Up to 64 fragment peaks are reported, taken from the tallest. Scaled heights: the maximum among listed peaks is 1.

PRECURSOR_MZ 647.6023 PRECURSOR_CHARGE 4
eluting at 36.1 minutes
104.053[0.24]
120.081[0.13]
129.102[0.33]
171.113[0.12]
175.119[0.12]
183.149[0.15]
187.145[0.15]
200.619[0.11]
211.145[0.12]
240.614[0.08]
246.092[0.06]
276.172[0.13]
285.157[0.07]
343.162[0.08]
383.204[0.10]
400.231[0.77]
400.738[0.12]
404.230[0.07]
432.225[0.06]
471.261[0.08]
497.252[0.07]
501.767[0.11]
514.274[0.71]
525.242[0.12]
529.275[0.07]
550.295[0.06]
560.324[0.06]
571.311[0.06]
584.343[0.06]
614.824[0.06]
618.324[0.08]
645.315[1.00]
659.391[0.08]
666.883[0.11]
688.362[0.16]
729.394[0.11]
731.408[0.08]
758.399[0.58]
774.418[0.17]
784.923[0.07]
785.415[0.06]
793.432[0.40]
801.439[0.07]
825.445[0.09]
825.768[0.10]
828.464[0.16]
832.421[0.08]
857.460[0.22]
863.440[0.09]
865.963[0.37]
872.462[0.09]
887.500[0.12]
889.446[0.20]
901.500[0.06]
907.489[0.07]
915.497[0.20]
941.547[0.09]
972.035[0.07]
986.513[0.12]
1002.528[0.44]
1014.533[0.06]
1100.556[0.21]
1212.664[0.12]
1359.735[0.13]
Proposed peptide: IGNFKVDLDPIFKNEVIMNPQR (secure, 99%)
Modified residues: none; Chemical formula: C117H187N31O33S; Calculated mass: 2586.3628 Da; Precursor error: +6.7 ppm; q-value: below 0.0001; Taxon: Methanococcus maripaludis; Precursor neutral mass: 2586.380 Da; Order not shown by the fragments: I1-G2, P20-Q21
Peak annotations: 645.315 is y(5), 400.231 is y(3), 514.274 is y(4), 758.399 is y(6), 1002.528 is b(9), 793.432 is y(13)^2+, 865.963 is b(15)^2+, 104.053 is imm. M, 1100.556 is y(9), 915.497 is b(16)^2+, 774.418 is b(7), 688.362 is y(11)^2+, 183.149 is int. PI-CO, 120.081 is imm. F, 276.172 is int. FK, 1359.735 is b(12), 986.513 is y(8), 175.119 is y(1), 1212.664 is b(11), 171.113 is b(2), 887.500 is b(8), 211.145 is int. PI, 729.394 is int. PIFKNE, 200.619 is y(3)^2+, 501.767 is b(9)^2+, 383.204 is y(3)-NH3, 659.391 is b(6), 471.261 is int. KNEV, 343.162 is int. NEV, 285.157 is b(3), 972.035 is b(17)^2+, 404.230 is a(4), 784.923 is y(13)-NH3^2+, 801.439 is b(14)^2+, 497.252 is y(4)-NH3, 907.489 is y(15)^2+, 246.092 is int. MN, 1014.533 is y(17)^2+, 560.324 is b(5), 614.824 is y(10)^2+, 432.225 is b(4), 550.295 is b(10)^2+

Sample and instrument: The study covers Nitratidesulfovibrio vulgaris str. Hildenborough and Methanococcus maripaludis S2. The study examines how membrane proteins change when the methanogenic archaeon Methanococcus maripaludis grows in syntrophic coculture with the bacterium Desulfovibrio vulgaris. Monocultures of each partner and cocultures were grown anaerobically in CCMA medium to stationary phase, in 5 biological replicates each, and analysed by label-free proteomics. Recorded for this sample: treatment: monoculture; material: whole cells; medium: CCMA medium, anaerobic, 37 °C; time: stationary phase. The digest was prepared with trypsin. Mass spectrometer: Orbitrap Exploris 480. Fragmentation method: HCD.